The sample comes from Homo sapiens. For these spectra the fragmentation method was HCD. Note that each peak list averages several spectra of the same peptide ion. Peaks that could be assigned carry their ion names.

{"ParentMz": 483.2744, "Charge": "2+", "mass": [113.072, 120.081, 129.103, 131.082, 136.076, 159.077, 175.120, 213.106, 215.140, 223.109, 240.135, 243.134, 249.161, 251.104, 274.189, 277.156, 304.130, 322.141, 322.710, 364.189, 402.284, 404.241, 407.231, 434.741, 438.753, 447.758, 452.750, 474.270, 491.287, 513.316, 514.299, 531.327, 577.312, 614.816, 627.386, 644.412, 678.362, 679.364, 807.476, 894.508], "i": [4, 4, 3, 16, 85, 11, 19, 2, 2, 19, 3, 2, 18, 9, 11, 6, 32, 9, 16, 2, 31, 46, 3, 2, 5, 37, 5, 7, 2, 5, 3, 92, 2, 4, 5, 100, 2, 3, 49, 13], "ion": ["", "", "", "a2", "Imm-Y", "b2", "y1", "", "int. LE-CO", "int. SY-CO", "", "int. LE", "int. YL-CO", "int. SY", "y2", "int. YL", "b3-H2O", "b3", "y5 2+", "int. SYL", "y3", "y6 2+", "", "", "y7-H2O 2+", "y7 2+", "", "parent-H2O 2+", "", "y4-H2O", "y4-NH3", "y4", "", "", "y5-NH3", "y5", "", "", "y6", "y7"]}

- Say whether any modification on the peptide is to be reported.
  No modifications to list.

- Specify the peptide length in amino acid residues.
  8 residues.

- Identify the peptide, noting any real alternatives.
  {"ASYLEKVR": "85%", "ASYIEKVR": "15%"}
These differ only by I and L, which have the same mass.